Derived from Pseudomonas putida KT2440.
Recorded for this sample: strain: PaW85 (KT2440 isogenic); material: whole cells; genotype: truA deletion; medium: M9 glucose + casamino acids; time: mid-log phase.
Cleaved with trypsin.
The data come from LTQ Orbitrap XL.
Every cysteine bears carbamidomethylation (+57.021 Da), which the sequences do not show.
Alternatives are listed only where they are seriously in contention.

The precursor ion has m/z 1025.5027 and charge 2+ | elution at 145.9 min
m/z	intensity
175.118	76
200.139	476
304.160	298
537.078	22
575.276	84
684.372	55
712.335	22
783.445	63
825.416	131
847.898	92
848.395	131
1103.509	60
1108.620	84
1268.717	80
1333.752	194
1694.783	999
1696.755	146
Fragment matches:
y1 +R: 175.118
y2 +E: 304.160
y5 +GVD: 575.276
y6 +H: 712.335
y7 +L: 825.416
y9 +YD: 1103.509
y14: 1694.783
y14++: 847.898
a3: 200.139
y14++ isotope: 848.395
First choice: GVAKPYSMLYDLHGVDER (high, 90%)
Molecular formula: C91H140N24O28S
Calculated monoisotopic mass: 2048.9990 Da
Precursor error: -4.0 ppm
Backbone bonds with an ion: 7 of 17
Source protein: NADH-quinone oxidoreductase subunit C/D (nuoC, Q88FH5)
Precursor neutral mass: 2048.991 Da
Order not shown by the fragments: G1-K4, P5-L9, Y10-D11, G14-D16